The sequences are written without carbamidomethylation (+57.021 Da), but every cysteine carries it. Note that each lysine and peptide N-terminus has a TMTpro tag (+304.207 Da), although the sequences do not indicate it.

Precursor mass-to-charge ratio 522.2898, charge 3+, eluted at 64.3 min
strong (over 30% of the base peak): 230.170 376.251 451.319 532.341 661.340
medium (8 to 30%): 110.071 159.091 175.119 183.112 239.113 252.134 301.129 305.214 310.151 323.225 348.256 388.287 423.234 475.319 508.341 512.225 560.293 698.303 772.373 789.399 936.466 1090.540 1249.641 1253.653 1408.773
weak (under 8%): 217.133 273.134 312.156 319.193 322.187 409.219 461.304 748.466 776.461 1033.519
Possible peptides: {"AVGPFQTHTFR": 0.99}
Theoretical neutral mass: 1563.8483 Da
Precursor error: -0.4 ppm
Explained intensity: 58%
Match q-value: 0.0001
Source protein: Proteoglycan 4 (Prg4, Q9JM99)
Protein positions: 956-966
Species: Mus musculus
Peak assignments: 175.119: y1 +R, 322.187: y2 +F, 423.234: y3 +T, 560.293: y4 +H, 661.340: y5 +T, 789.399: y6 +Q, 936.466: y7 +F, 1033.519: y8 +P, 1090.540: y9 +G, 376.251: b1 +A, 475.319: b2 +V, 532.341: b3 +G, 776.461: b5 +PF, 772.373: y6-17, 348.256: a1, 748.466: a5, 239.113: internal-TH, 110.071: H immonium, 305.214: whole tag

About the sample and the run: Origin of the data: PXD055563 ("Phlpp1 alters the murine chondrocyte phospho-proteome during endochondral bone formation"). The biological source of the sample is Mus musculus. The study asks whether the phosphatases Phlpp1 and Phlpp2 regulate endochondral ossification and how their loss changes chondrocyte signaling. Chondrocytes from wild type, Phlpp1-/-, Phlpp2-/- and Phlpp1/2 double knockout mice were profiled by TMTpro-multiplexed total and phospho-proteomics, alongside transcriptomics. Recorded for this sample: material: chondrocytes; extract: total protein (unenriched); fraction: 12. Proteolysis: trypsin. The mass spectrometer was Orbitrap Fusion Lumos.